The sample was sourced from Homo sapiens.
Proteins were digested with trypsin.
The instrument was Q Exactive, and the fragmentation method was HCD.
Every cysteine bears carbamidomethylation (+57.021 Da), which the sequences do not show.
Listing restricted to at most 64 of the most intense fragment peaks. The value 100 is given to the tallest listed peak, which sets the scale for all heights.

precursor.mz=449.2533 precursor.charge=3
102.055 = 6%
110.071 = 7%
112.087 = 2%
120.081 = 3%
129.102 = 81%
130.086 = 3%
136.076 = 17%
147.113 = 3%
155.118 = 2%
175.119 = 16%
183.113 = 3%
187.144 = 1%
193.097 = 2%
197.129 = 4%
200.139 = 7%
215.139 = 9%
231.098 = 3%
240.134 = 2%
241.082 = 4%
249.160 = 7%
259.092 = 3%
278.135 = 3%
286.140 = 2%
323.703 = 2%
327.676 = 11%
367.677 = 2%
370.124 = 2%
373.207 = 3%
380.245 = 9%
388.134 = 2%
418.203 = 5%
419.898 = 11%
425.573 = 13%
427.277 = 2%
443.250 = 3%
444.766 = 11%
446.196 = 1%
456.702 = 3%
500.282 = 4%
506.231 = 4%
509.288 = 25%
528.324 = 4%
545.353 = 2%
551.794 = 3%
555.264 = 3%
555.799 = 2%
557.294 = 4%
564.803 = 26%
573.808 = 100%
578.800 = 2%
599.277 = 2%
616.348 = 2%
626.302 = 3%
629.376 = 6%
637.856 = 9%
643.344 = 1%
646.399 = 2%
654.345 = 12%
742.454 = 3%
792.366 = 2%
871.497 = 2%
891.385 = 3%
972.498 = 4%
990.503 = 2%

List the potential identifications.
AKEEELTTLRR (confidence 99%)

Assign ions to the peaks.
175.119: y1+
545.353: y4+
646.399: y5+
323.703: y5++
380.245: y6++
444.766: y7++
509.288: y8++
573.808: y9++
637.856: y10++
425.573: y10+++
200.139: b2+
427.277: y3-NH3+
528.324: y4-NH3+
629.376: y5-NH3+
742.454: y6-NH3+
871.497: y7-NH3+
500.282: y8-H2O++
564.803: y9-H2O++
183.113: b2-NH3+
443.250: p-H2O+++
187.144: int. LT-CO
197.129: int. LT-H2O
215.139: int. LT
231.098: int. EE-CO
241.082: int. EE-H2O
259.092: int. EE
370.124: int. EEE-H2O
388.134: int. EEE
102.055: immonium E
112.087: immonium R-NH3